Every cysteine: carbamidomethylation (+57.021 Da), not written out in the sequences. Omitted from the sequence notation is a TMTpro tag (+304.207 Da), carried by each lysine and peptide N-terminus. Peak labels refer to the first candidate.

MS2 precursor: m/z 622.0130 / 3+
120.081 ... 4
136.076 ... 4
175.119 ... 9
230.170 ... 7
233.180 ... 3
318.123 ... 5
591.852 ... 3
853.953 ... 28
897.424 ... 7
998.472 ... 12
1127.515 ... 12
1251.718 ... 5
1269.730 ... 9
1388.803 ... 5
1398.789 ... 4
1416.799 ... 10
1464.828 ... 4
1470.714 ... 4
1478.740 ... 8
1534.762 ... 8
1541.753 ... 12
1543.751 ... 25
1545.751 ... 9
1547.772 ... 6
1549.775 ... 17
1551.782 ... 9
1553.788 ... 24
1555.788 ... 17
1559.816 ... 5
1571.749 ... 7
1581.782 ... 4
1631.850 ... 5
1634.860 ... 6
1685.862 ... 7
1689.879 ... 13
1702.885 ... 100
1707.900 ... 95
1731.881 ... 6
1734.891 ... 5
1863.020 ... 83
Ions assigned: 175.119 (y1); 897.424 (y8); 998.472 (y9); 1127.515 (y10); 591.852 (b6(2+)); 1269.730 (b7); 1416.799 (b8); 318.123 (y2-NH3); 1251.718 (b7-H2O); 1398.789 (b8-H2O); 1388.803 (a8); 120.081 (imm. F)
Peptide call: KETGASSFLCR
ID confidence: 0.99
PTMs: only the fixed ones
Chemical formula: C68[13C]14H136N18[15N]4O24S
Calculated mass: 1863.0170 Da
Error: +0.1 ppm
Matched intensity: 14%
Bond coverage: 7 of 10
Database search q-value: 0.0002
Protein match: Tripeptidyl-peptidase 2 (Tpp2, Q64560)
Position in protein: 19-29
Species: Rattus norvegicus
Observed mass: 1863.017 Da
Stretches of unproven order: G4-S6, L9-C10

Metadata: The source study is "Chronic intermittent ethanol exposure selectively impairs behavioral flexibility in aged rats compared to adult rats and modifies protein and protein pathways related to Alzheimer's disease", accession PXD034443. The sample was prepared from Rattus norvegicus. The sample: material: hippocampus; time: young adult (8 weeks old at start); tmt mix: ethanol gavage and water gavage rats; fraction: 10. Digested with trypsin. Which instrument? Q Exactive HF.